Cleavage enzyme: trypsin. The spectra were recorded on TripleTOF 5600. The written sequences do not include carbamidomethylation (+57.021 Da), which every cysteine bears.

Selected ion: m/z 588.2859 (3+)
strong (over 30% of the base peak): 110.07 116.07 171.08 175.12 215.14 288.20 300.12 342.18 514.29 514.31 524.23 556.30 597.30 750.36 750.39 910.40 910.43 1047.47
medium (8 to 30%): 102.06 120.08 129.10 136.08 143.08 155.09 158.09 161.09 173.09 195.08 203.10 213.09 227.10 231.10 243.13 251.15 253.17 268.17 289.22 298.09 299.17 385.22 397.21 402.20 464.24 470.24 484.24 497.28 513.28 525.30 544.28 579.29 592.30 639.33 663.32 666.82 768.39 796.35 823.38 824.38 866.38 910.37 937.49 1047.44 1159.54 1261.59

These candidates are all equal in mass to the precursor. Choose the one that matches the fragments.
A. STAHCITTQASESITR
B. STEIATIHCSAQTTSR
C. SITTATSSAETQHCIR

B, STEIATIHCSAQTTSR. Matched b and y ion counts: 1 for A, 9 for B and 2 for C.

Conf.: 0.99
Peak labels: 102.06 -> Imm-E | 110.07 -> Imm-H | 158.09 -> y1-NH3 | 161.09 -> a2 | 171.08 -> b2-H2O | 175.12 -> y1 | 300.12 -> b3-H2O | 402.20 -> AQTT internal | 464.24 -> y4 | 484.24 -> b5-H2O | 524.23 -> y9²⁺ | 592.30 -> y5 | 666.82 -> y12²⁺ | 750.39 -> y7 | 910.40 -> y8 | 1047.47 -> y9 | 1261.59 -> y11